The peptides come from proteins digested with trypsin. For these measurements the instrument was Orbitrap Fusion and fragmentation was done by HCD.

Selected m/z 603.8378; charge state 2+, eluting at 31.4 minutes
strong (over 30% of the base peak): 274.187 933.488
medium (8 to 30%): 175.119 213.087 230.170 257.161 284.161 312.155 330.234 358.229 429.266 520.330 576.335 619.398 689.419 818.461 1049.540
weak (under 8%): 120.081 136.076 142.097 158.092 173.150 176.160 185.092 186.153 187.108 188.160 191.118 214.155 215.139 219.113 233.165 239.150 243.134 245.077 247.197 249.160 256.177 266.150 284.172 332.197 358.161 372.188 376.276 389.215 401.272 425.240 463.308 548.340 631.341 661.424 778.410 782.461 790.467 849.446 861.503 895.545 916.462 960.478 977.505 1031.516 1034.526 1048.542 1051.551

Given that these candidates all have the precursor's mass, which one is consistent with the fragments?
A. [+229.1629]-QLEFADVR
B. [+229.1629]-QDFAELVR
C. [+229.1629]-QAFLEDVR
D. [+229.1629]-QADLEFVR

Choice C ([+229.1629]-QAFLEDVR). The b and y ions that match come to 7 for A, 5 for B, 12 for C and 8 for D.

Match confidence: 0.99
Peak assignments: y1 (175.119), y2 (274.187), y3 (389.215), y5 (631.341), y6 (778.410), y7 (849.446), b1 (358.229), b2 (429.266), b3 (576.335), b4 (689.419), b5 (818.461), b6 (933.488), y1-NH3 (158.092), y2-H2O (256.177), y2-NH3 (257.161), y3-NH3 (372.188), b6-NH3 (916.462), a1 (330.234), a2 (401.272), a3 (548.340), a4 (661.424), a5 (790.467), int(AF-CO) (191.118), int(LE-CO) (215.139), int(AF) (219.113), int(LE) (243.134), int(ED) (245.077), int(AFL) (332.197), int(LED) (358.161), imm(F) (120.081), whole tag (230.170)